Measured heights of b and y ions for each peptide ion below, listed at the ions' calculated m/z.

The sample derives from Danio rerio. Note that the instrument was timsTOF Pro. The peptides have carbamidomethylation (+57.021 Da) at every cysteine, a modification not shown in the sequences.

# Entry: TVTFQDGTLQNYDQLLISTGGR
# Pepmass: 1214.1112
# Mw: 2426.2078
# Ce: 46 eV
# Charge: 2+
m/z	I	label
201.1234	25	b2
232.1404	67	y2
289.1619	48	y3
390.2096	41	y4
449.2395	14	b4
477.2416	100	y5
577.2980	33	b5
590.3256	78	y6
692.3250	33	b6
703.4097	25	y7
749.3464	22	b7
816.4938	23	y8
850.3941	75	b8
944.5524	28	y9
963.4782	22	b9
1336.6855	34	y12

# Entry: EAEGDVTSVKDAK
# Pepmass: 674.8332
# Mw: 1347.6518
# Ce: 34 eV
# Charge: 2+
m/z	I	label
218.1499	34	y2
330.1296	12	b3
333.1768	13	y3
387.1510	11	b4
461.2718	27	y4
502.1780	24	b5
560.3402	18	y5
601.2464	12	b6
647.3723	30	y6
702.2941	6	b7
748.4199	100	y7
789.3261	13	b8
847.4883	28	y8
888.3945	6	b9
962.5153	15	y9
1016.4895	12	b10
1019.5367	25	y10
1131.5165	6	b11
1148.5793	3	y11
1202.5536	8	b12

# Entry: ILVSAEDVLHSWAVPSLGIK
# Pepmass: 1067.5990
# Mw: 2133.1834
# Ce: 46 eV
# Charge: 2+
m/z	I	label
260.1969	19	y2
317.2183	14	y3
326.2438	88	b3
413.2758	39	b4
430.3024	15	y4
484.3130	17	b5
517.3344	19	y5
613.3555	13	b6
614.3872	100	y6
713.4556	27	y7
728.3825	21	b7
784.4927	16	y8
827.4509	21	b8
970.5720	27	y9
1057.6040	22	y10
1077.5939	19	b10
1194.6630	17	y11
1520.8108	32	b14

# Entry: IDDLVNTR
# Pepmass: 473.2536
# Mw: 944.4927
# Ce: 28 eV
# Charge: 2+
m/z	I	label
229.1183	12	b2
276.1666	15	y2
344.1452	62	b3
390.2096	33	y3
457.2293	6	b4
489.2780	100	y4
602.3621	39	y5
670.3406	8	b6
717.3890	64	y6
771.3883	2	b7
832.4159	68	y7

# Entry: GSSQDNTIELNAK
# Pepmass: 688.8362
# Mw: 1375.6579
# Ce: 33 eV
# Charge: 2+
m/z	I	label
332.1928	53	y3
360.1514	61	b4
445.2769	35	y4
475.1783	58	b5
574.3195	100	y5
589.2213	25	b6
687.4036	72	y6
690.2689	13	b7
788.4512	78	y7
803.3530	32	b8
902.4942	81	y8
932.3956	14	b9
1017.5211	28	y9
1145.5797	13	y10

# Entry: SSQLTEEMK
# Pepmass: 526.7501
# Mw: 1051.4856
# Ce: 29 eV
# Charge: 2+
m/z	I	label
278.1533	42	y2
303.1299	60	b3
407.1959	58	y3
536.2385	33	y4
637.2861	68	y5
750.3702	100	y6
878.4288	48	y7
965.4608	18	y8

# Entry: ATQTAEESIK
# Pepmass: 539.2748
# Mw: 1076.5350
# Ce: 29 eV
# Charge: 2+
m/z	I	label
301.1506	8	b3
347.2289	19	y3
402.1983	11	b4
473.2354	10	b5
476.2715	39	y4
605.3141	45	y5
676.3512	63	y6
731.3206	4	b7
777.3989	100	y7
905.4575	23	y8
1006.5051	8	y9

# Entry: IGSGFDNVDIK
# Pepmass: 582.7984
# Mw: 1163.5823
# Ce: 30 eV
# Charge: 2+
m/z	I	label
258.1448	46	b3
260.1969	84	y2
315.1663	46	b4
375.2238	25	y3
474.2922	24	y4
577.2617	68	b6
588.3351	85	y5
691.3046	58	b7
703.3621	100	y6
790.3730	16	b8
850.4305	92	y7
905.4000	13	b9
907.4520	55	y8
994.4840	38	y9
1018.4840	59	b10
1051.5055	45	y10

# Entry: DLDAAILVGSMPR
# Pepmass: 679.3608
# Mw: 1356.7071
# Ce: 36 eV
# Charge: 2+
m/z	I	label
229.1183	6	b2
272.1717	9	y2
344.1452	15	b3
403.2122	13	y3
415.1823	19	b4
486.2195	66	b5
490.2442	16	y4
547.2657	89	y5
599.3035	21	b6
646.3341	92	y6
712.3876	10	b7
759.4182	100	y7
811.4560	8	b8
868.4775	2	b9
872.5023	84	y8
943.5394	31	y9
1014.5765	14	y10
1129.6034	10	y11

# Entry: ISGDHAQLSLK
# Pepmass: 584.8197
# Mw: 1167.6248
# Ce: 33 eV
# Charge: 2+
m/z	I	label
260.1969	63	y2
347.2289	23	y3
373.1718	40	b4
460.3130	86	y4
510.2307	34	b5
581.2678	29	b6
588.3715	15	y5
659.4086	39	y6
709.3264	100	b7
796.4676	20	y7
822.4105	43	b8
909.4424	17	b9
911.4945	8	y8
968.5160	42	y9
1022.5266	25	b10
1055.5480	32	y10

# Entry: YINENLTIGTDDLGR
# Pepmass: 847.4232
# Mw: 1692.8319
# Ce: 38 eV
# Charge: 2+
m/z	I	label
232.1404	13	y2
277.1547	61	b2
345.2245	11	y3
391.1976	30	b3
460.2514	29	y4
520.2402	34	b4
575.2784	24	y5
634.2831	21	b5
676.3260	25	y6
733.3475	100	y7
747.3672	13	b6
846.4316	35	y8
848.4149	39	b7
947.4792	22	y9
961.4989	22	b8
1018.5204	16	b9
1060.5634	30	y10
1119.5681	10	b10
1174.6062	20	y11
1303.6488	5	y12
1417.6918	11	y13